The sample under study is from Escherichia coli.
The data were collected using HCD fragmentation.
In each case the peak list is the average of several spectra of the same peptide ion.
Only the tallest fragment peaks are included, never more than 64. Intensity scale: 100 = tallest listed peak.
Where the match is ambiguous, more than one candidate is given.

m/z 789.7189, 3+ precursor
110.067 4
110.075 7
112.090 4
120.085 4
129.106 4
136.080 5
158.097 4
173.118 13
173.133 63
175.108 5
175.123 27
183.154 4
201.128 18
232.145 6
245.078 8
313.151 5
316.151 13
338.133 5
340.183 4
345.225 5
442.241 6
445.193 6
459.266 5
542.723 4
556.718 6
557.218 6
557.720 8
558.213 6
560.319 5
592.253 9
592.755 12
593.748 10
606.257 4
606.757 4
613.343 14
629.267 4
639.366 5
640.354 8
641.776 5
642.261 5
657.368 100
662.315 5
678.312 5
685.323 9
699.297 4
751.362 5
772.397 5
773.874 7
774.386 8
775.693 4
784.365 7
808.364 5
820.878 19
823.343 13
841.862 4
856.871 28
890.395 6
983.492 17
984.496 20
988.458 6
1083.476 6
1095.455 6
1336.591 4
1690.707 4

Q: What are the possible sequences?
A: SLDELQDGS(+42.01)QVAVPNDPTNLGR
Estimated confidence: 99%

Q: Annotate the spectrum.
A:
175.12: y1
232.15: y2
345.23: y3
173.12: y3++
459.27: y4
560.32: y5
657.37: y6
772.40: y7
983.49: y9
201.13: b2
316.15: b3
445.19: b4
158.10: y1-NH3
442.24: y4-NH3
639.37: y6-H2O
640.35: y6-NH3
173.13: a2
245.08: internal DE
313.15: internal PTN
112.09: Imm-R-NH3
984.50: y9 isotope

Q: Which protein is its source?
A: D-methionine-binding lipoprotein MetQ (metQ, P28635), residues 123 to 144.

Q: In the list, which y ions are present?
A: y1, y2, y3, y4, y5, y6, y7 and y9.

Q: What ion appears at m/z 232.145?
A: The signal at m/z 232.145 corresponds to y2, namely the last 2 residues (GR), charge 1+.

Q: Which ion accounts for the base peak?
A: Peak m/z 657.368 -> y6: the last 6 residues (PTNLGR), charge 1+.